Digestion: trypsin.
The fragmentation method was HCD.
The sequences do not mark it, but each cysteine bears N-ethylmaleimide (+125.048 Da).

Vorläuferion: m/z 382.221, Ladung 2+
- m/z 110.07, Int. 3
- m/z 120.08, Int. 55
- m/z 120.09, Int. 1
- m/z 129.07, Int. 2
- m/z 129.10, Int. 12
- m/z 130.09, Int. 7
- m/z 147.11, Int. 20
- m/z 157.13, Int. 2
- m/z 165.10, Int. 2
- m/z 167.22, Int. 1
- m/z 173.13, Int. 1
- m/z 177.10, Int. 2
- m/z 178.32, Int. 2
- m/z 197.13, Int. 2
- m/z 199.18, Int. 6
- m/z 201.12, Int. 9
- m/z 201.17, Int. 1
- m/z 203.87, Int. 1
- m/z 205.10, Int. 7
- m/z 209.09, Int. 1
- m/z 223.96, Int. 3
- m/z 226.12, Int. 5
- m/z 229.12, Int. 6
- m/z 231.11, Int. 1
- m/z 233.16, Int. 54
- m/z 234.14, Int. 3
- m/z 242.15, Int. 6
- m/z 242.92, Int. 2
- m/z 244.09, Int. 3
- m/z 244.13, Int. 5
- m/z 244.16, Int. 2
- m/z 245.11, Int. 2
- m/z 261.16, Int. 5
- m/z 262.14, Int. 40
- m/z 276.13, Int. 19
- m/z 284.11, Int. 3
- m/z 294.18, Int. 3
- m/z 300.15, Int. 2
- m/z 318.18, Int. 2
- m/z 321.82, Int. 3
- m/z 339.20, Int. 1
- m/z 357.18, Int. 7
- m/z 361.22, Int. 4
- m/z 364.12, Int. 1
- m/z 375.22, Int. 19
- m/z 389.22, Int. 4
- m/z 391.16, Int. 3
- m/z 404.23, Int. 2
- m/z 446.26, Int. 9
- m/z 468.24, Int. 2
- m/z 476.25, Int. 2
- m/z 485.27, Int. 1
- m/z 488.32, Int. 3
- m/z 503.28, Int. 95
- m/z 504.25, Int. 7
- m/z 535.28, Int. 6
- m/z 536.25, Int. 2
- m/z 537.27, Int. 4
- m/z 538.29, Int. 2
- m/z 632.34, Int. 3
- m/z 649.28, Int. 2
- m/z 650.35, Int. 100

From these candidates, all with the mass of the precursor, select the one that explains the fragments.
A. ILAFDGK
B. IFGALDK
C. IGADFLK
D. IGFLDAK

Best fit: B
The b and y ions that match come to 3 for A, 9 for B, 5 for C and 4 for D.

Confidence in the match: 0.99
Matched peaks: 147.11 y1+; 262.14 y2+; 375.22 y3+; 446.26 y4+; 503.28 y5+; 650.35 y6+; 261.16 b2+; 318.18 b3+; 389.22 b4+; 129.10 y1-H2O+; 130.09 y1-NH3+; 244.13 y2-H2O+; 245.11 y2-NH3+; 485.27 y5-H2O+; 632.34 y6-H2O+; 233.16 a2+; 361.22 a4+; 129.07 int GA; 177.10 int FG-CO; 201.12 int LD-CO; 205.10 int FG; 229.12 int LD; 242.15 int GAL; 276.13 int FGA; 300.15 int ALD; 357.18 int GALD; 120.08 immonium F